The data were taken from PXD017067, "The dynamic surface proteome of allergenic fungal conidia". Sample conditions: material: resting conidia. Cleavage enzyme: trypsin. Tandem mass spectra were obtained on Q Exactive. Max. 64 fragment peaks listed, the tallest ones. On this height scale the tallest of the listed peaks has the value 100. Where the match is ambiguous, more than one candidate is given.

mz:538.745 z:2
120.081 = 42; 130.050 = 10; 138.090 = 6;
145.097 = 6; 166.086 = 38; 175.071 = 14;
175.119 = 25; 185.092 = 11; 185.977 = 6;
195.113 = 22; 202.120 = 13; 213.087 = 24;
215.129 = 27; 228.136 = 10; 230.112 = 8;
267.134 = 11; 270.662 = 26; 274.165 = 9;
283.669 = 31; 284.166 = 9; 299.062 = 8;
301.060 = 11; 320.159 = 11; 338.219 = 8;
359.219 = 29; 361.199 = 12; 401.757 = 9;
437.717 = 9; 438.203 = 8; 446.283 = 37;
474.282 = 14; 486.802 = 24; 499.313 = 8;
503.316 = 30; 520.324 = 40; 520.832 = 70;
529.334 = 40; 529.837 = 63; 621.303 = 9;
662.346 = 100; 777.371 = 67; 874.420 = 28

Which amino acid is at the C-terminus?
Residue: arginine (R).

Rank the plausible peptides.
* DSPDGMIWR - 99%

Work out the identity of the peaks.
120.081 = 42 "?"; 130.050 = 10 "?"; 138.090 = 6 "?";
145.097 = 6 "?"; 166.086 = 38 "?"; 175.071 = 14 "a2";
175.119 = 25 "y1"; 185.092 = 11 "?"; 185.977 = 6 "?";
195.113 = 22 "?"; 202.120 = 13 "?"; 213.087 = 24 "?";
215.129 = 27 "?"; 228.136 = 10 "?"; 230.112 = 8 "?";
267.134 = 11 "?"; 270.662 = 26 "?"; 274.165 = 9 "?";
283.669 = 31 "?"; 284.166 = 9 "?"; 299.062 = 8 "?";
301.060 = 11 "?"; 320.159 = 11 "?"; 338.219 = 8 "?";
359.219 = 29 "?"; 361.199 = 12 "y2"; 401.757 = 9 "?";
437.717 = 9 "y7^2+"; 438.203 = 8 "?"; 446.283 = 37 "?";
474.282 = 14 "y3"; 486.802 = 24 "?"; 499.313 = 8 "?";
503.316 = 30 "?"; 520.324 = 40 "?"; 520.832 = 70 "?";
529.334 = 40 "?"; 529.837 = 63 "?"; 621.303 = 9 "?";
662.346 = 100 "y5"; 777.371 = 67 "y6"; 874.420 = 28 "y7"